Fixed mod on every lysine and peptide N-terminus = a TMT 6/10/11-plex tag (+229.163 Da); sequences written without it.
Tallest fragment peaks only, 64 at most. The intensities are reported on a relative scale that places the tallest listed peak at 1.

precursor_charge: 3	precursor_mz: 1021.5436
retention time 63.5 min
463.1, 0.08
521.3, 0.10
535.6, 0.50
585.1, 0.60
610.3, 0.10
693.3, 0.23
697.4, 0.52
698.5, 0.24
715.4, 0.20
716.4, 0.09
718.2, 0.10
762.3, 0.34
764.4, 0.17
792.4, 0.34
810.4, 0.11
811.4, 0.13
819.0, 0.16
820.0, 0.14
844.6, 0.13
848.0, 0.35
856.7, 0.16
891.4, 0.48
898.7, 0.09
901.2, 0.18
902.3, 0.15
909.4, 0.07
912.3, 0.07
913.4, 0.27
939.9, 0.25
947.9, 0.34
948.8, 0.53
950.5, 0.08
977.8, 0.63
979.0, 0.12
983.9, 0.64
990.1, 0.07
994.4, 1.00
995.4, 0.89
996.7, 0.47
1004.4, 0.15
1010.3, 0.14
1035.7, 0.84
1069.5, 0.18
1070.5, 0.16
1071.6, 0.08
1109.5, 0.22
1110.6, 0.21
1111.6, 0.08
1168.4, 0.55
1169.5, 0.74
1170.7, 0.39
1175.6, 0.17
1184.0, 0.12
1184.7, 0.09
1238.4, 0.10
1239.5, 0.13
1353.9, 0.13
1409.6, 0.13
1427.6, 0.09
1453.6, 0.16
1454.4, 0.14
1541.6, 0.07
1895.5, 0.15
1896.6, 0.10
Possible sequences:
- QKPQEVPQENGMEDPSISFSK - confident, 99%
PTMs: only the fixed ones
Chemical formula: C125[13C]12H219N30[15N]3O43S
Error: +3.0 ppm
Intensity explained: 40%
Measured neutral mass: 3061.609 Da
Peaks accounted for: 463.1 (y2), 535.6 (b5^2), 585.1 (b6^2), 610.3 (y3), 697.4 (y4), 698.5 (y4 M+1), 715.4 (b2), 716.4 (b2 M+1), 810.4 (y5), 819.0 (b10^2), 848.0 (b11^2), 913.4 (b12^2), 947.9 (y15^2), 977.8 (b13^2), 994.4 (y7), 1069.5 (b5), 1109.5 (y8), 1168.4 (b6), 1184.0 (b17^2), 1238.4 (y9), 1409.6 (y11-NH3)

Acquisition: The sample was obtained from Homo sapiens. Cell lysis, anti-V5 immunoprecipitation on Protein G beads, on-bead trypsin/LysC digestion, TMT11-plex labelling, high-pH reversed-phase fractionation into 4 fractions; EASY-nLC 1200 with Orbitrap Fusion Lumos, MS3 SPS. Experimental condition: strain: WM3918; material: melanoma cells; genotype: CRKL overexpression; extract: anti-V5 immunoprecipitation; multiplexed groups: V5-tagged CRKL bait (6 replicates) and untagged CRKL control (5 replicates). The sample was digested using trypsin. Instrument = Orbitrap Fusion Lumos; fragmentation = CID. Fragment m/z values are accurate only to about 0.5.